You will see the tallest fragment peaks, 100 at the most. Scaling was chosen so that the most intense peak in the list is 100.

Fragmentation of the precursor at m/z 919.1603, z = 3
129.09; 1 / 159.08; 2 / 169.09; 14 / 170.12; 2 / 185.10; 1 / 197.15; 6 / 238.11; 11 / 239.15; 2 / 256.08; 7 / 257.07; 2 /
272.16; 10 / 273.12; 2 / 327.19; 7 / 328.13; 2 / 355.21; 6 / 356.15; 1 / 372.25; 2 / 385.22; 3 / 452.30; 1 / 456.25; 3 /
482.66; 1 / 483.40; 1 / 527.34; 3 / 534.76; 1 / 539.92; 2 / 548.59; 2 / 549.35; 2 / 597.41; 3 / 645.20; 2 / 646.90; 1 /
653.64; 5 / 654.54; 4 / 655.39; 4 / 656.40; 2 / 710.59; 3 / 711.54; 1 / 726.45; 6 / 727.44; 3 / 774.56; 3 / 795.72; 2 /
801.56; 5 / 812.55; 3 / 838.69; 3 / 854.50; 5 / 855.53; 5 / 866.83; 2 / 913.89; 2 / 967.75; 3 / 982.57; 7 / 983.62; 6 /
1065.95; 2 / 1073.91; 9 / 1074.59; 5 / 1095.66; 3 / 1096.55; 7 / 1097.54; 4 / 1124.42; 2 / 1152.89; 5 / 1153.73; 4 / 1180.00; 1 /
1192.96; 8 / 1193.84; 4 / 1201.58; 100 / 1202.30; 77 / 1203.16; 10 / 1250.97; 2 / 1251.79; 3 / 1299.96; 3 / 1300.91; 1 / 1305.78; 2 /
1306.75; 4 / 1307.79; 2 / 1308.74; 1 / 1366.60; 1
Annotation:
y2 272.16
y3 385.22
y4 456.25
y5 527.34
y6 655.39
y7 726.45
y8 854.50
y9 982.57
y10 1095.66
y12 1305.78
y17++ 967.75
y19++ 1073.91
y21++ 1152.89
b2 159.08
b3 256.08
b4 355.21
b5 452.30
b15++ 774.56
y22-NH3++ 1192.96
b3-H2O 238.11
b4-H2O++ 169.09
b11-NH3 1074.59
a4 327.19
y22++ or b12-H2O 1201.58
b4 isotope 356.15
y6 isotope 656.40
y7 isotope 727.44
Possible identities: {"ASPVPGTPDRLQCQPLLQQAQAAIPR": "high, 99%"}
Mods: none
Molecular formula: C119H199N37O36S
Calculated mass: 2754.4599 Da
Intensity explained: 53%
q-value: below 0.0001
Order taken from the database: A1-S2, G6-T7, P8-D9, R10-Q14, P25-R26

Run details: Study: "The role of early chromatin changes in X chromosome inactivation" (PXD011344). The biological source of the sample is Mus musculus. Protein cleavage by trypsin. MS2 spectra: HCD, acquired on Orbitrap Fusion. The fragment scans are low resolution (about ±0.5 m/z).